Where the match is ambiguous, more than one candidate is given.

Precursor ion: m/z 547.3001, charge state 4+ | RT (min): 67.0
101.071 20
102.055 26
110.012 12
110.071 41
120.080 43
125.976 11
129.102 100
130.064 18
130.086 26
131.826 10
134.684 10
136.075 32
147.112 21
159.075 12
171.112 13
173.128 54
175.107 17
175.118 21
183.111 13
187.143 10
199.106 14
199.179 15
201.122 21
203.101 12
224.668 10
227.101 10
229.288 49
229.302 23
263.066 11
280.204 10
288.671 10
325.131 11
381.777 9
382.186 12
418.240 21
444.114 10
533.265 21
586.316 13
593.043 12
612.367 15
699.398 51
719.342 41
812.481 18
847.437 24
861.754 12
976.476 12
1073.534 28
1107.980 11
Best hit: SIAKADLIVTTPEKWDGVSR
ID confidence: 99%
Modifications: none | Chemical formula: C97H160N26O31 | Monoisotopic mass: 2185.1743 Da | Mass error: -1.4 ppm | Share of listed intensity explained: 36% | Backbone bonds with an ion: 11 of 19 | Protein: Activating signal cointegrator 1 complex subunit 3 (ASCC3, Q8N3C0) | Location: 1417-1436 | Species: Homo sapiens | Precursor neutral mass: 2185.171 Da | Order taken from the database: S1-I2, A3-D6, V9-T11, G17-S19
Labelled peaks: 102.055 (imm. E) | 173.128 (a2) | 175.118 (y1) | 183.111 (b2-H2O) | 201.122 (b2) | 418.240 (y4) | 533.265 (y5) | 586.316 (b6) | 699.398 (b7) | 719.342 (y6) | 812.481 (b8) | 847.437 (y7) | 976.476 (y8) | 1073.534 (y9)

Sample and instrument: Derived from Homo sapiens. Sample conditions: strain: HEK293T; material: cells, streptavidin pull-down of biotinylated proteins; treatment: biotin; dose: 500 µM biotin; time: 0.5 h biotin labelling; medium: DMEM with 10% fetal bovine serum. Proteins were proteolysed with trypsin. Fragmentation: HCD; instrument: LTQ Orbitrap Velos.